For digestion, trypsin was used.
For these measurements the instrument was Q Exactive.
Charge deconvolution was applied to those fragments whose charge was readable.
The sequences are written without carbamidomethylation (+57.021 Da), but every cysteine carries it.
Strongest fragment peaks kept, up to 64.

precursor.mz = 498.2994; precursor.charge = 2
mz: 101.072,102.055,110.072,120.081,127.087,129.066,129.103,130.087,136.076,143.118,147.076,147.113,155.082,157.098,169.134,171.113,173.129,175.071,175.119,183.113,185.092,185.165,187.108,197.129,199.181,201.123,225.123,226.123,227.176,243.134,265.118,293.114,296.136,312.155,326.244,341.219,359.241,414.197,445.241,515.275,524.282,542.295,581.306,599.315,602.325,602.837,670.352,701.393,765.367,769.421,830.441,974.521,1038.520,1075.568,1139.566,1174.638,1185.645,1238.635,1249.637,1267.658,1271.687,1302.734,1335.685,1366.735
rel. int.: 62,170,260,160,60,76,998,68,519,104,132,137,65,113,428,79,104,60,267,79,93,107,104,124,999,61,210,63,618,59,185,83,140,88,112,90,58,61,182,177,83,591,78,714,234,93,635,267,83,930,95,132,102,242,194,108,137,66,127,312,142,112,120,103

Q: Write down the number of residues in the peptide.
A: 11 amino acid residues.

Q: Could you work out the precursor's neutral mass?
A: 994.584 Da = 2 × (m/z − 1.00728).

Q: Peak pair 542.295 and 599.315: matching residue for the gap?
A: The spacing comes out at 57.020. That corresponds to glycine (G), residue mass 57.021.

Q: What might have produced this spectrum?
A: IIVAGPPGSGK - 99%

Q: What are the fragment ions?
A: 129.103 y1-H2O, 130.087 y1-NH3, 147.113 y1, 187.108 y2-NH3, 199.181 a2, 227.176 b2, 326.244 b3, 341.219 internal IVAG, 445.241 y5, 524.282 y6-H2O, 542.295 y6, 581.306 y7-H2O, 599.315 y7, 670.352 y8, 769.421 y9

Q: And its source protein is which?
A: Adenylate kinase, putative (Tb10.70.7330, Q38CF7), residues 52 to 62.